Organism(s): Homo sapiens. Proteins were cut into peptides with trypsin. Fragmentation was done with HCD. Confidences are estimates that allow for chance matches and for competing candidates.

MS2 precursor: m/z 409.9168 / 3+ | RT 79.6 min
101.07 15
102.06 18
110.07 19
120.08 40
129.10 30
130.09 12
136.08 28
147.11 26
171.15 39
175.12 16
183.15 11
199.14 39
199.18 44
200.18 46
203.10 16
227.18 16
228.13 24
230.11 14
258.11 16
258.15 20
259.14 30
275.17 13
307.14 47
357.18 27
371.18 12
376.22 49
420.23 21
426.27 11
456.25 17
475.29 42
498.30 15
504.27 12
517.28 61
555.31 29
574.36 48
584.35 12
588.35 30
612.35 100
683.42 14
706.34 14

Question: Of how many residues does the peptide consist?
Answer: A total of 11 residues.

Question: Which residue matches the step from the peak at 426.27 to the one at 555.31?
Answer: Spacing 129.04 -> glutamate (E), residue mass 129.04.

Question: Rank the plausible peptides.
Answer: VVVQEVVVTQK
Certainty: firm, 99%

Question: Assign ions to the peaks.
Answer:
y1: 147.11
y2: 275.17
y3: 376.22
y4: 475.29
y5: 574.36
b2: 199.14
b4: 426.27
b5: 555.31
y1-H2O: 129.10
y1-NH3: 130.09
y2-NH3: 258.15
a2: 171.15
VQE internal: 357.18
VVQE internal: 456.25
imm(Q): 101.07
imm(E): 102.06

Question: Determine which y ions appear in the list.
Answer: y1, y2, y3, y4 and y5.

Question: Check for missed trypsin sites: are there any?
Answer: Missed sites: 0.

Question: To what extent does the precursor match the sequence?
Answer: We calculate m/z 409.9151, so the error is +4.2 ppm.

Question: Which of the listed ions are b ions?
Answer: b2, b4 and b5.